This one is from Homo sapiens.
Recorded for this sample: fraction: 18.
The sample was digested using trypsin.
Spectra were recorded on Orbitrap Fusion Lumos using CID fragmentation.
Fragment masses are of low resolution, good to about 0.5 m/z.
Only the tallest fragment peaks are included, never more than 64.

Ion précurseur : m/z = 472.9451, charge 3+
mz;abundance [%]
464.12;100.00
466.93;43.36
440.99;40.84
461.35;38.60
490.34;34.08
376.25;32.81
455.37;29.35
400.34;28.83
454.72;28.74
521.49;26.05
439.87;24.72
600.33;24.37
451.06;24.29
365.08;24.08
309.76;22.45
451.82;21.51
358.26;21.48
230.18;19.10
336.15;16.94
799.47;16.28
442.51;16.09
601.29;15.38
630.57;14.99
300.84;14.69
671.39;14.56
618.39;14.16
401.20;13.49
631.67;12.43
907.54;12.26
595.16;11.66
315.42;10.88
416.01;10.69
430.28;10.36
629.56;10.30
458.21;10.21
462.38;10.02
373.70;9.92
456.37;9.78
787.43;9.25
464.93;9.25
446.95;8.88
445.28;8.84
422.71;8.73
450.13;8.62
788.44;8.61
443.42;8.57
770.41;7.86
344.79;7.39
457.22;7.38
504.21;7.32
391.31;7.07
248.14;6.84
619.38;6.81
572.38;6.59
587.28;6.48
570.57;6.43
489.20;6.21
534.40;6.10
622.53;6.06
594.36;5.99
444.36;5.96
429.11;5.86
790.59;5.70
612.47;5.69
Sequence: [+229.1629]-QIEAQQNK[+229.1629], 99%
Bonds covered: 6 of 7 | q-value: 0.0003 | Protein: RNA polymerase II-associated protein 3 (RPAP3, Q9H6T3) | Residues: 272-279 | Organism: Homo sapiens | Neutral mass: 1415.813 Da | Order taken from the database: I2-E3
Ions assigned: {"y3²⁺": 309.76, "b4²⁺": 336.15, "b1": 358.26, "y4²⁺": 373.70, "y1": 376.25, "b5-H2O²⁺": 391.31, "b5²⁺": 400.34, "b6-H2O²⁺": 455.37, "b6²⁺": 464.12, "precursor-H2O³⁺": 466.93, "y2": 490.34, "b7²⁺ or y7-H2O²⁺": 521.49, "a3": 572.38, "b3": 600.33, "y3": 618.39, "y3 iso1": 619.38, "b4": 671.39, "b5": 799.47}